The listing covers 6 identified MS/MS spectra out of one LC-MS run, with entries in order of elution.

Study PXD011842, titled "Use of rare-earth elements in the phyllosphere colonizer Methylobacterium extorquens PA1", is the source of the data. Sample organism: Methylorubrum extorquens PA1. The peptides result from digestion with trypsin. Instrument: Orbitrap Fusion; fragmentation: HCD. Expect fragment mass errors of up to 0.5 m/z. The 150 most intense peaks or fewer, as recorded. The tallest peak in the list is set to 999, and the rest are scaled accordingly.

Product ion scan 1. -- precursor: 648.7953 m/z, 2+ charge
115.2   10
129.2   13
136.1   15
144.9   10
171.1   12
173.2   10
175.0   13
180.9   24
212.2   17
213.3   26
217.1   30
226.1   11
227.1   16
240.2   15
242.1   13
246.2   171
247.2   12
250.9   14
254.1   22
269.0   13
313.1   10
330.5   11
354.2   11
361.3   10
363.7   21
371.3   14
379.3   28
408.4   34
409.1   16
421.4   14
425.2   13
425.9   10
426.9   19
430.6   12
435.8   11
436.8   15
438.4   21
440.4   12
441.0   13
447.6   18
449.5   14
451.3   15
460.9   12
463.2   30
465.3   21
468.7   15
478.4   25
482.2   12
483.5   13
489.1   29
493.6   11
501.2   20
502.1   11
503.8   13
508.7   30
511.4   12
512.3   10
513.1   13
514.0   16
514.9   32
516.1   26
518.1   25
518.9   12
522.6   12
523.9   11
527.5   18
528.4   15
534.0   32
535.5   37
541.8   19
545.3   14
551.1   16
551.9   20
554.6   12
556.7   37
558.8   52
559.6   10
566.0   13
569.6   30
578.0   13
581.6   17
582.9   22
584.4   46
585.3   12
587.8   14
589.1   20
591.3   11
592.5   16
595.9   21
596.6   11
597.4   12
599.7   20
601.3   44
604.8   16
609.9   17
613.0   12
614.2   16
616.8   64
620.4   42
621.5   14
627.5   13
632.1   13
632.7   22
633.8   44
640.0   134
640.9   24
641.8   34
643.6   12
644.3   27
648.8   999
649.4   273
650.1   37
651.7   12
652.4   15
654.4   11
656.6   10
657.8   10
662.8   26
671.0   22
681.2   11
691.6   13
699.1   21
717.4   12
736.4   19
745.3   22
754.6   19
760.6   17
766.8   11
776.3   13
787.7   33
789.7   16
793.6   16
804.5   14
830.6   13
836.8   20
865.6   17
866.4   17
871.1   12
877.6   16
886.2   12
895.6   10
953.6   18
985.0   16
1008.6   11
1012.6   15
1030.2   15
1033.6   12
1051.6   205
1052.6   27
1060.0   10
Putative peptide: ERAGETYEDAR (confidence 0.95)
Share of listed intensity explained: 15%
Peak identities: Imm-Y (136.1); y1 (175.0); y2 (246.2); y3 (361.3); y10^2 (584.4); parent-18^2 (640.0); b6 (644.3); b9 (1051.6); b9 13C (1052.6)

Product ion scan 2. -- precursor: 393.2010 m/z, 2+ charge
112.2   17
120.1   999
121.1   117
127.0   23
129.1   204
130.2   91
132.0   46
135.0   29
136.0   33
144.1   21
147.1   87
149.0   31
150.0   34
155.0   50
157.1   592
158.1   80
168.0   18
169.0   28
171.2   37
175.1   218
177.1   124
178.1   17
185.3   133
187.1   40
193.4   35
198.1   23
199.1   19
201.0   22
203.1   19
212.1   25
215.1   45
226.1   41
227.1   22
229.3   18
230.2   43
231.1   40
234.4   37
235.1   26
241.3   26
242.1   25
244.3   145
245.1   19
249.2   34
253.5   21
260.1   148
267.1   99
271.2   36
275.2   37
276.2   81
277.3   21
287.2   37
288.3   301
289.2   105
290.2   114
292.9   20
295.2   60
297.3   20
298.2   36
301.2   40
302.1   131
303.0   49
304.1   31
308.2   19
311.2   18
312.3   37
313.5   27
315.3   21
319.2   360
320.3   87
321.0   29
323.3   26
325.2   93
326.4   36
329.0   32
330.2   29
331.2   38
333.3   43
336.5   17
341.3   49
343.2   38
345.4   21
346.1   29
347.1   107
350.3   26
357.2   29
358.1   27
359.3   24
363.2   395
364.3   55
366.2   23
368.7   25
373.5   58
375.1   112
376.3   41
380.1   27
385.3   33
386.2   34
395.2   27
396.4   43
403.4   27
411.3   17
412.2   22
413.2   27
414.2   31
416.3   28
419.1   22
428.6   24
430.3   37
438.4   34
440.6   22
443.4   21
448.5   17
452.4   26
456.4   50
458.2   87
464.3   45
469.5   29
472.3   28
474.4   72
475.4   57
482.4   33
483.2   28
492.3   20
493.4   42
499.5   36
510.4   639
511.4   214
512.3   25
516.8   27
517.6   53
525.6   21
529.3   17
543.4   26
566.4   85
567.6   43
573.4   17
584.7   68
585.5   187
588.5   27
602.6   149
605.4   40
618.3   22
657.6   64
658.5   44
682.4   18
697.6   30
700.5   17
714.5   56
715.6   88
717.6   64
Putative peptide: AGFFSTR (confidence 0.99)
Share of listed intensity explained: 33%
Peak identities: Imm-F (120.1); b2 (129.1); y1-18 (157.1); y1 (175.1); b3 or y2 (276.2); y3 (363.2); y3 13C (364.3); y4 (510.4); y4 13C (511.4)

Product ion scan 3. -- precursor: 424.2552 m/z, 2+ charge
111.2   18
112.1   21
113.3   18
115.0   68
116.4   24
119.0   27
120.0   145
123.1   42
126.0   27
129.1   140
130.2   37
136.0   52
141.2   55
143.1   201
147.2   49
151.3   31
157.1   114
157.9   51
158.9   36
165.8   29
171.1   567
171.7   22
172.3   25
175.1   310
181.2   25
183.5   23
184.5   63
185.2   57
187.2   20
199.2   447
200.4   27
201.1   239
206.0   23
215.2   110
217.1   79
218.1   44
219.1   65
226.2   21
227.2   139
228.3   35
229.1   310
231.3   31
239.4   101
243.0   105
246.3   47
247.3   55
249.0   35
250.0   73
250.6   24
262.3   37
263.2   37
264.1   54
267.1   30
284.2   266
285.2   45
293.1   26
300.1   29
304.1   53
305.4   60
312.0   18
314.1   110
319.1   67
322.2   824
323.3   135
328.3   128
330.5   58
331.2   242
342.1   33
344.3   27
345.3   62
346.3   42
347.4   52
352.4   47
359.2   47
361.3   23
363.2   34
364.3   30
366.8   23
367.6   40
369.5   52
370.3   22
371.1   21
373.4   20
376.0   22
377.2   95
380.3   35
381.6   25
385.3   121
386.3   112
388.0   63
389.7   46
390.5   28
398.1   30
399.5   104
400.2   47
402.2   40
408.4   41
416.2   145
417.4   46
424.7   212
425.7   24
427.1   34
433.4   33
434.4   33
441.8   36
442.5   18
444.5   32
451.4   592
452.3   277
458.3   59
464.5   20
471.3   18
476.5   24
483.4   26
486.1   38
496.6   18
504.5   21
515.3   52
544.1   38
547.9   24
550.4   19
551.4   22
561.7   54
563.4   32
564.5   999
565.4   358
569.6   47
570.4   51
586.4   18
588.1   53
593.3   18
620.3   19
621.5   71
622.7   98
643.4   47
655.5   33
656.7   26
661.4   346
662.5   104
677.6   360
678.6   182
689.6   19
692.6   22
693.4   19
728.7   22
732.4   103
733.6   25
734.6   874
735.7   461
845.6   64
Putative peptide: LGLLEFR (confidence 0.99)
Share of listed intensity explained: 44%
Peak identities: Imm-F (120.0); a2 (143.1); y1-18 (157.1); b2 (171.1); y1 (175.1); b3 (284.2); y2 (322.2); y3 (451.4); y4 (564.5); y4 13C (565.4); y5 (677.6); y5 13C (678.6); y6 (734.6); y6 13C (735.7)

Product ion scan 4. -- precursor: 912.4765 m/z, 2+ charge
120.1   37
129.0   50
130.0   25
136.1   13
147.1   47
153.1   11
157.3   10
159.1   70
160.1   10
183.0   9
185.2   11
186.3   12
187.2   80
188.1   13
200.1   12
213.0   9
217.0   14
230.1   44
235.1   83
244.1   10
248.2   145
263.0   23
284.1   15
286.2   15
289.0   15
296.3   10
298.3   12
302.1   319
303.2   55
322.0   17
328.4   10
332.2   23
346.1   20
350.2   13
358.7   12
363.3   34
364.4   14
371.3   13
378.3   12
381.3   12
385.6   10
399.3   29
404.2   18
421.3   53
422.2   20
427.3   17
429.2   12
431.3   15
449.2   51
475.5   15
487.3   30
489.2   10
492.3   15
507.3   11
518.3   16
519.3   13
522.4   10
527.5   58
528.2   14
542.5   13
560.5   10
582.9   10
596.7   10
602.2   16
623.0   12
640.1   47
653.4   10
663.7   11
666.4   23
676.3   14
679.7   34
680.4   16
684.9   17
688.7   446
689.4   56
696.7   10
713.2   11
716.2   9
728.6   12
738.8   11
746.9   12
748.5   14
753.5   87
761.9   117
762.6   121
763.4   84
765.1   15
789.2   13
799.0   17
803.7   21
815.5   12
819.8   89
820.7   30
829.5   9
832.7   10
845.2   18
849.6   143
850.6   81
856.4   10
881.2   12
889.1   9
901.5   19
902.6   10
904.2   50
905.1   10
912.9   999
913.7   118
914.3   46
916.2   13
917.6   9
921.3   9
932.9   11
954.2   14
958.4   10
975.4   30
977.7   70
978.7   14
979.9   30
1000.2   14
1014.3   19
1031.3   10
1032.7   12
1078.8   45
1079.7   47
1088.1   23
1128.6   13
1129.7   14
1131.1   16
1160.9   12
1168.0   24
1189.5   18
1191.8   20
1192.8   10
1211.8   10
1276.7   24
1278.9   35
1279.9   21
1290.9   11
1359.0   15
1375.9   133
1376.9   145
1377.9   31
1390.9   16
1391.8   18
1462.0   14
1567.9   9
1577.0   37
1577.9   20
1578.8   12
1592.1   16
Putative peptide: SVDFPSLTKPLFEDTK (confidence 0.99)
Share of listed intensity explained: 39%
Peak identities: Imm-F (120.1); y1-18 (129.0); y1 (147.1); a2 (159.1); b2 (187.2); y2-18 (230.1); y2 (248.2); b3-18 (284.1); b3 (302.1); y3 (363.3); a4 (421.3); b4-18 (431.3); b4 (449.2); y4 (492.3); a5 (518.3); y11^2 (640.1); y12^2 (688.7); y13^2 (761.9); y14^2 (819.8); b8-18 (829.5); y7 (849.6); y7 13C (850.6); y8 (977.7); y8 13C (978.7); y9 (1078.8); y10 (1191.8); y10 13C (1192.8); y12 (1375.9); b13 (1462.0); b14 (1577.0); b14 13C (1577.9)

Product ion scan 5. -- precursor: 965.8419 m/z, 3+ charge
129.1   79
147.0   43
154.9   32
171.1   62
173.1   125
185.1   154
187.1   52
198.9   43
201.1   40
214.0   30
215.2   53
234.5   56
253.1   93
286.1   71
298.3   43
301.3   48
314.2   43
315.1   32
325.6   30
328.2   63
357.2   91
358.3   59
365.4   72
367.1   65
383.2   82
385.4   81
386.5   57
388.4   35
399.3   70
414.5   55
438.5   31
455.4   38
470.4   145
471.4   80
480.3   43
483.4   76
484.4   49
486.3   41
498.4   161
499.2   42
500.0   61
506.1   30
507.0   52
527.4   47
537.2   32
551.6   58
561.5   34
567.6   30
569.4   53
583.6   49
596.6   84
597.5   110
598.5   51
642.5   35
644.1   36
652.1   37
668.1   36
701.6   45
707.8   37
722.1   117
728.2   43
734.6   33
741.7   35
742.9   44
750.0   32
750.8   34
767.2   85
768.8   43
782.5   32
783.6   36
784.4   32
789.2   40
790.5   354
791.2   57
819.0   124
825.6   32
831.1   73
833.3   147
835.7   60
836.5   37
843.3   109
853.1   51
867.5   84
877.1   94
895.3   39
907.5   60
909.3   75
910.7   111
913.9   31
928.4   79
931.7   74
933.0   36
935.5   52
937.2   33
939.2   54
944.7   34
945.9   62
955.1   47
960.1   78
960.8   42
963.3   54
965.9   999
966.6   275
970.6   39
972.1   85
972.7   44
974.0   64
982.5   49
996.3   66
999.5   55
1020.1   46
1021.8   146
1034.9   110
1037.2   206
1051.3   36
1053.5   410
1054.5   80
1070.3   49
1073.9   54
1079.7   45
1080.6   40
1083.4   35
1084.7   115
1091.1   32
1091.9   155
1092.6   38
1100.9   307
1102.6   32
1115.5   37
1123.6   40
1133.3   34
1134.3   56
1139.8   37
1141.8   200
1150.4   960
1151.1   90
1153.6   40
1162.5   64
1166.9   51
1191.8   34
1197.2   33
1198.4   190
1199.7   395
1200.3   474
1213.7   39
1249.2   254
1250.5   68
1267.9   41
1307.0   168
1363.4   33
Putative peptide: LGLDVVVQEEEWGTGAKPEKIEEALR (confidence 0.90)
Share of listed intensity explained: 26%
Peak identities: b2 (171.1); b4 (399.3); y4-18 or a5 (470.4); b5 (498.4); b5 13C (499.2); b6 (597.5); b6 13C (598.5); y20^3 (767.2); y22^3 or b16-18^2 (833.3); y15^2 (843.3); y25^3 (928.4); parent-18^3 (960.1); y17^2 (972.1); y9 (1084.7); y19^2 (1100.9); y20^2 (1150.4); y21^2 (1199.7); y22^2 (1249.2); y23^2 (1307.0)

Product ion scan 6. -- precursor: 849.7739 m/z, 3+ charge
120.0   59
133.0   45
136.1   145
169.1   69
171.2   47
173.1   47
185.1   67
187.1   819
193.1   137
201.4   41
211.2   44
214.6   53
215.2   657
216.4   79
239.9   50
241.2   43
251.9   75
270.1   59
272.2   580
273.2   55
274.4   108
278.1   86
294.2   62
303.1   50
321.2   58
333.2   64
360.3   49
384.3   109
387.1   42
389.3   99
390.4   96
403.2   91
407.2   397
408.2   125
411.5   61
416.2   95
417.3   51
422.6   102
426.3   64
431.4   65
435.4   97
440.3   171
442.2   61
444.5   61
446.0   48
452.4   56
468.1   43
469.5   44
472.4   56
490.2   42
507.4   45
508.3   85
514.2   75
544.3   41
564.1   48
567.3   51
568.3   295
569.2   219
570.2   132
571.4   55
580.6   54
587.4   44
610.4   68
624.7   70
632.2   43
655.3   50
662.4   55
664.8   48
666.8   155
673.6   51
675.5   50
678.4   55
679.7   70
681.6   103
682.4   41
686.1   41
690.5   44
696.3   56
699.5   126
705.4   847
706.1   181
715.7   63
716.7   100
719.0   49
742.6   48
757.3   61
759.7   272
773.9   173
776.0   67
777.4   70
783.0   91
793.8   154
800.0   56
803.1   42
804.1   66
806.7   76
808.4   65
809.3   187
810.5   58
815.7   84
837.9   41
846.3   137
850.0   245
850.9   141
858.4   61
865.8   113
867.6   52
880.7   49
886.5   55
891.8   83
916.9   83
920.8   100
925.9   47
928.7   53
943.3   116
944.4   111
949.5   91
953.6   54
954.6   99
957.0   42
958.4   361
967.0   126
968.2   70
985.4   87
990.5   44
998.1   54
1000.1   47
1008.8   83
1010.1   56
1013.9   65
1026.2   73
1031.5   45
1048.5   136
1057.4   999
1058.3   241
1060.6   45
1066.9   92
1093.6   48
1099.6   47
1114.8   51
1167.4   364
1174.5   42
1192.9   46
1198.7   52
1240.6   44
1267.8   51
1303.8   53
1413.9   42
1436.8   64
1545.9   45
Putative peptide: TLGYPTANLALESC(cam)GLAHGIYAVR (confidence 0.99)
Share of listed intensity explained: 42%
Peak identities: Imm-Y (136.1); a2 (187.1); b2 (215.2); b3 (272.2); y2 (274.4); a4 (407.2); b4 or y12^3 (435.4); y4 (508.3); b13^2 or y19-18^3 (666.8); y6 (678.4); y20^3 (705.4); y13^2 (716.7); y21^3 (759.7); y14^2 (773.9); y15^2 (809.3); y16^2 (865.8); y8 (886.5); y18^2 (958.4); y19^2 (1008.8); y20^2 (1057.4); y22^2 (1167.4); y12 (1303.8); y14 (1545.9)